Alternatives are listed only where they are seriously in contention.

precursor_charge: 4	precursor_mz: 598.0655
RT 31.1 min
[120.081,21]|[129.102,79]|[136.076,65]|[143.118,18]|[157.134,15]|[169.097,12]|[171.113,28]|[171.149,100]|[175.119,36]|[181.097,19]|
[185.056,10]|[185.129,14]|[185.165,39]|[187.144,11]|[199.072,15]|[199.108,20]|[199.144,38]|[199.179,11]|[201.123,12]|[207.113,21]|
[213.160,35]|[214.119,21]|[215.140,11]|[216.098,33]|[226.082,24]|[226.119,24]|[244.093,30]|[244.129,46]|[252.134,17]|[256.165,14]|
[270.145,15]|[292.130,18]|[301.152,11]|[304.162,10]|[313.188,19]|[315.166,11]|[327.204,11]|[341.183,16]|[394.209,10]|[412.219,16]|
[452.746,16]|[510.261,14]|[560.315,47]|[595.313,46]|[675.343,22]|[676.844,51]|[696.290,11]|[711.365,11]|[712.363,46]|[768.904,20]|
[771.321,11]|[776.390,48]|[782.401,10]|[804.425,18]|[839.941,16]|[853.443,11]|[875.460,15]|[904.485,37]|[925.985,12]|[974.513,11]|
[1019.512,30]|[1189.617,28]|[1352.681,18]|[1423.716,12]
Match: VVNEPTAAALAYGLDKTDQKER, 99%
PTMs: none
Formula: C103H169N29O36
Cleavages seen: 18 of 21
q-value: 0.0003
Source protein: Endoplasmic reticulum chaperone BIP (AA0117_g6657, A0A177D9G3)
Residues: 219-240
Order not shown by the fragments: G13-L14, Q19-K20
Ions assigned: 136.076 (immonium Y) | 143.118 (internal GL-CO) | 157.134 (internal AL-CO) | 171.113 (internal GL) | 171.149 (a2) | 175.119 (y1) | 181.097 (internal PT-H2O) | 185.129 (internal AL) | 199.108 (internal PT) | 199.144 (b2) | 214.119 (internal VN) | 216.098 (internal NE-CO) | 226.082 (internal NE-H2O) | 244.093 (internal NE) | 244.129 (internal DK) | 252.134 (internal PTA-H2O) | 256.165 (internal AAL) | 270.145 (internal PTA) | 292.130 (internal AYG) | 304.162 (y2) | 313.188 (b3) | 315.166 (internal TAAA) | 327.204 (internal AAAL) | 341.183 (internal PTAA) | 412.219 (internal PTAAA) | 452.746 (y7 2+) | 510.261 (y8 2+) | 560.315 (y4) | 595.313 (y10 2+) | 675.343 (y5) | 676.844 (y11 2+) | 711.365 (b7) | 712.363 (y12 2+) | 768.904 (y13 2+) | 776.390 (y6) | 782.401 (b8) | 804.425 (y14 2+) | 839.941 (y15 2+) | 853.443 (b9) | 875.460 (y16 2+) | 904.485 (y7) | 925.985 (y17 2+) | 974.513 (y18 2+) | 1019.512 (y8) | 1189.617 (y10) | 1352.681 (y11) | 1423.716 (y12)

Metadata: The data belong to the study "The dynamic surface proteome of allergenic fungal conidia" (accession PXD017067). Peptides were produced with trypsin as the protease. The instrument in this experiment was Q Exactive.